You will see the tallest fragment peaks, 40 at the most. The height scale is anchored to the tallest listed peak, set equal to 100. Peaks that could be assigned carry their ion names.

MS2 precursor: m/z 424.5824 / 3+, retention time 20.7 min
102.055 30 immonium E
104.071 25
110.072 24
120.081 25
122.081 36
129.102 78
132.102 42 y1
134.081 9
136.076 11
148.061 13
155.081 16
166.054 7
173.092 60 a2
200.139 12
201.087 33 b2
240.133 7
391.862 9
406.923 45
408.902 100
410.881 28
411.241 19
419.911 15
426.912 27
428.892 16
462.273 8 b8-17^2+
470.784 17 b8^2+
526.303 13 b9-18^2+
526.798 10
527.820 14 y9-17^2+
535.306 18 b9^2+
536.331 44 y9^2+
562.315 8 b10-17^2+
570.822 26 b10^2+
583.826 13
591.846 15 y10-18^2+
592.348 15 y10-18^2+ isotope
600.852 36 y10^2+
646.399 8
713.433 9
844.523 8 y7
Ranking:
#1 AENIKKKQEAL [high]
Mods: none
Theoretical neutral mass: 1270.7245 Da
Intensity explained: 41%
Cleavages seen: 6 of 10
Source protein: Spectrin alpha chain, non-erythrocytic 1 (SPTAN1, Q13813)
Location: 752-762

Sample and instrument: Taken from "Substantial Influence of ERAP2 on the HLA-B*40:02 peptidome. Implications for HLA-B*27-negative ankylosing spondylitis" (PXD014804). The specimen is from Homo sapiens. The sample: strain: HMy2.C1R transfected with HLA-B*40:02; material: B lymphoblastoid cells; extract: HLA class I-bound peptides (W6/32 immunoaffinity, acid elution). Prep note: protease digestion skipped. Recorded with HCD fragmentation (instrument: Q Exactive).